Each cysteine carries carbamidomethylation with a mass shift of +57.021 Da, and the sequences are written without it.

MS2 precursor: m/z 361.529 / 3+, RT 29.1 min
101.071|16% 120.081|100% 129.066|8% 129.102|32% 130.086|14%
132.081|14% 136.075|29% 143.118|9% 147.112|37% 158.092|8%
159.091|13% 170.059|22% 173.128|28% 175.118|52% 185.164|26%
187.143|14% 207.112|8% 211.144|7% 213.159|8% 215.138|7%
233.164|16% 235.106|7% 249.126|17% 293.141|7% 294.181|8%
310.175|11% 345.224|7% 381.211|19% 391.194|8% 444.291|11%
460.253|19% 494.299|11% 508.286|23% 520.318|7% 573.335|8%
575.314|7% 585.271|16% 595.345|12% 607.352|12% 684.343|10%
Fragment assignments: y1 +R (175.118), y3 +SE (391.194), y5 +GH (585.271), y5++ (293.141), y6 +V (684.343), y1-NH3 (158.092), b7-H2O++ (381.211), imm W (159.091)
Top hit: WVLVGHSER
Reliability: almost certain
Modified residues: none
Elemental formula: C49H75N15O13
Calculated mass: 1081.5669 Da
Intensity explained: 19%
Bond coverage: 4 of 8

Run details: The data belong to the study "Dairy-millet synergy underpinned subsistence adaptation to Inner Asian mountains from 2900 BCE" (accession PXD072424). Dental calculus (5–10 mg) demineralized in 0.5 M EDTA, lysed in SDS/DTT buffer, FASP with urea washes, iodoacetamide alkylation, overnight trypsin digestion, C18 StageTip cleanup; label-free LC-MS/MS on a Q Exactive HF-X. Experimental condition: organism: Homo sapiens; material: dental calculus; extract: EDTA demineralization, FASP tryptic digest. The proteins underwent trypsin digestion.